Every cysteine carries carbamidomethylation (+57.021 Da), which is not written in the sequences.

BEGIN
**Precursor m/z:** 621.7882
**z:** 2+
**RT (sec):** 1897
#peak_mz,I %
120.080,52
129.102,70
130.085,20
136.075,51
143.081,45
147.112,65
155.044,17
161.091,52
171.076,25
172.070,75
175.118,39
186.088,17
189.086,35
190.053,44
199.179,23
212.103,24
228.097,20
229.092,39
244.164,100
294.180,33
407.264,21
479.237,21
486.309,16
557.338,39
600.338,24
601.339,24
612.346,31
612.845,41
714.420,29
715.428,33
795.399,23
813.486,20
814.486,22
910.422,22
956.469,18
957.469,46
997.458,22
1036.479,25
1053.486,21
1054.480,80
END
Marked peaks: y9 at 1054.480 | y1-H2O at 129.102 | y1 at 147.112 | F immonium at 120.080 | a2 at 161.091 | b2 at 189.086 | y2 at 294.180 | y9-H2O at 1036.479 | b2-H2O at 171.076 | y6 at 795.399 | y8 at 997.458 | y7 at 910.422 | y3 at 407.264 | b3-H2O at 228.097 | y1-NH3 at 130.085
Proposed peptide: STGSDECVLFK [confident]
PTMs: only the fixed ones | Chemical formula: C52H83N13O20S | Error: +1.6 ppm | Bonds covered: 7 of 10 | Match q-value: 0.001 | Organism: Caenorhabditis elegans

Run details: Source species: Caenorhabditis elegans. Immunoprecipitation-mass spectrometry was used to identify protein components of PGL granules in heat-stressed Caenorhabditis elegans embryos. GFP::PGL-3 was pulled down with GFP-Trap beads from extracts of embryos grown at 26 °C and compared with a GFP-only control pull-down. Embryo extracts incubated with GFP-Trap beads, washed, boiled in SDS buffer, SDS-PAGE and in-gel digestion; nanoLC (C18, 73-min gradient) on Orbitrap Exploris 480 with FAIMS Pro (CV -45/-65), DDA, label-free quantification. Experimental condition: material: embryos; treatment: heat stress (26 °C); extract: GFP-Trap immunoprecipitation. Protein cleavage by trypsin. Precursors were fragmented using HCD; instrument: Orbitrap Exploris 480.